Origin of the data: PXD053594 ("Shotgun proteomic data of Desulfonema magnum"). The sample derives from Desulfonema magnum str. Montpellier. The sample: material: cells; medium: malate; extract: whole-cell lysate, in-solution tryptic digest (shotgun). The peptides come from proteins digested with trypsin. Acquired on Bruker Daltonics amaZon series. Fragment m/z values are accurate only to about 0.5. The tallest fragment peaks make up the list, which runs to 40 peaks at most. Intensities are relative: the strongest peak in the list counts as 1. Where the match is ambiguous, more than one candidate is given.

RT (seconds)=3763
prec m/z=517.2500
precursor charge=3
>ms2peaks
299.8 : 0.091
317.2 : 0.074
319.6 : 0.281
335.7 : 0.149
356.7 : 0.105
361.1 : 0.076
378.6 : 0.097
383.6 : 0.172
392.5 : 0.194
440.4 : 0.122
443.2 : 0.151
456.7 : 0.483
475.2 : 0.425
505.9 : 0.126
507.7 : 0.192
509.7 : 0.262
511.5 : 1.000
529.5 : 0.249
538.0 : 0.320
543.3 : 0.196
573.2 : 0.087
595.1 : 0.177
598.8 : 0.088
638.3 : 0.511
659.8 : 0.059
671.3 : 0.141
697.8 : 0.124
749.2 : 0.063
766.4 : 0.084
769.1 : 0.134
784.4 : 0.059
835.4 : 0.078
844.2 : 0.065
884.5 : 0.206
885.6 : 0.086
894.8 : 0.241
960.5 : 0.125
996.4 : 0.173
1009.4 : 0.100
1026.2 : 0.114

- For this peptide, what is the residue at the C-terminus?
  R, that is, arginine.

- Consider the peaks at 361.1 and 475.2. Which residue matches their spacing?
  The match is asparagine (N): gap 114.1, residue mass 114.0.

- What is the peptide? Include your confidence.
  1. QHELYLQYNEGR: confident, 99%

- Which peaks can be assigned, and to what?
  y3 = 361.1 | y4 = 475.2 | y5 = 638.3 | y5²⁺ = 319.6 | y6 = 766.4 | y7²⁺ = 440.4 | b5 = 671.3 | b6 = 784.4 | b7²⁺ = 456.7 | b8²⁺ = 538.0 | b9²⁺ = 595.1 | b10²⁺ = 659.8 | y6-NH3 = 749.2 | b8-H2O²⁺ = 529.5 | y6²⁺ or b6-H2O²⁺ = 383.6 | prec-H2O³⁺ = 511.5

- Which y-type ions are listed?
  y3, y4, y5, y6 and y7.